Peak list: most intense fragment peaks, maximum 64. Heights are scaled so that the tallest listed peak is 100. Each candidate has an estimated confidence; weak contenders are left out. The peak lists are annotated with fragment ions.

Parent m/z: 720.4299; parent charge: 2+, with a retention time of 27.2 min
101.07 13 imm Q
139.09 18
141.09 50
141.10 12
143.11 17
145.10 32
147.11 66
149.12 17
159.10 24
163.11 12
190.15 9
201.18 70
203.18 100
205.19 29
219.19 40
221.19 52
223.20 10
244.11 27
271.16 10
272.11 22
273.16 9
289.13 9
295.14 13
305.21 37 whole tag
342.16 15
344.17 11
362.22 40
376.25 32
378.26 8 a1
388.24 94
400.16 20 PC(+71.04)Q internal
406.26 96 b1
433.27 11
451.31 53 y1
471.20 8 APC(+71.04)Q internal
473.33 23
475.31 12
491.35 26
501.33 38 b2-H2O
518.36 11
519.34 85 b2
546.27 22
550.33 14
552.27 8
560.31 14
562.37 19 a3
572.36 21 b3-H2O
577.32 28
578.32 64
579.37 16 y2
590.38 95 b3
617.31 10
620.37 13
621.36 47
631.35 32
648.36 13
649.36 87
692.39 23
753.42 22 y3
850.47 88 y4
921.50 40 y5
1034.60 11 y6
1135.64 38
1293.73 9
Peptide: (+304.21)-TIAPC(+71.04)QK(+304.21)
Posterior probability: 0.90
PTMs: an iTRAQ 8-plex tag on the N-terminus, propionamide on C5 and an iTRAQ 8-plex tag on K7 | Chemical formula: C49[13C]14H110N16[15N]2O17S | Calculated mass: 1438.8427 Da | Intensity explained: 33% | Backbone bonds with an ion: 6 of 6 | Neutral mass: 1438.845 Da | Order taken from the database: none

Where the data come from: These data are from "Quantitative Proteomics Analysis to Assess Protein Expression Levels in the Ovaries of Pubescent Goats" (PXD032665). The sample was sourced from Capra hircus. The digestion used trypsin. Acquired on Q Exactive HF.